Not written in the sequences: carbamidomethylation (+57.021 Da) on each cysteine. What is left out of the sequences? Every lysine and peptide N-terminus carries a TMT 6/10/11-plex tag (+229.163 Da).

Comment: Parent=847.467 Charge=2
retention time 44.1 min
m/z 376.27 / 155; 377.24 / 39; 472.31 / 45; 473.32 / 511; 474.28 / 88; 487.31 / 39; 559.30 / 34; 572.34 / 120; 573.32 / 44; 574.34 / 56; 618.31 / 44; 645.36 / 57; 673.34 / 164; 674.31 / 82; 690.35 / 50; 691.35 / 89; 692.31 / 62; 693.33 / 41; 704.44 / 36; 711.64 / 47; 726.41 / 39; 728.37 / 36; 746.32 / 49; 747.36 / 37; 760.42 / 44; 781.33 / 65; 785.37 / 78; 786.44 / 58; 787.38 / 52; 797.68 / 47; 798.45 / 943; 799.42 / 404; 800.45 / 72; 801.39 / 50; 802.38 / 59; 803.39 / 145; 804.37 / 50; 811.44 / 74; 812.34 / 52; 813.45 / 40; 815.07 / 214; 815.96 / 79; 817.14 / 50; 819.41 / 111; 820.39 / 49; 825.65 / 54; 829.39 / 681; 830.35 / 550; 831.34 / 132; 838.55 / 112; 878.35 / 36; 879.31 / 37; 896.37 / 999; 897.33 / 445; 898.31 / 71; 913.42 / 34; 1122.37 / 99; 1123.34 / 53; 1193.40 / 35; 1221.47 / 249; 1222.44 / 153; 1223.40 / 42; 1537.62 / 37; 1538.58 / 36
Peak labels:
896.37 b6+
798.45 y5+
473.32 y2+
897.33 b6+ iso1
799.42 y5+ iso1
1221.47 b9+
376.27 y1+
1222.44 b9+ iso1
572.34 y3+
838.55 parent-H2O++
1122.37 b8+
474.28 y2+ iso1
781.33 b5+
1123.34 b8+ iso1
573.32 y3+ iso1
377.24 y1+ iso1
879.31 b6-NH3+
704.44 y10++
878.35 b6-H2O+
913.42 y6+
Best match: GHTQQDPEVPK - high
Theoretical neutral mass: 1692.9201 Da
Share of listed intensity explained: 54%
Taxon: Homo sapiens
Measured neutral mass: 1692.919 Da

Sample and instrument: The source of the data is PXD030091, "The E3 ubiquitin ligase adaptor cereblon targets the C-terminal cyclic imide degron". Species listed for the study: Homo sapiens and Bos taurus. Conditions of this sample: strain: MM.1S; material: cells. Proteolytic enzyme: trypsin. Spectra were recorded on Orbitrap Fusion Lumos using CID fragmentation. Fragment tolerance: 0.5 m/z.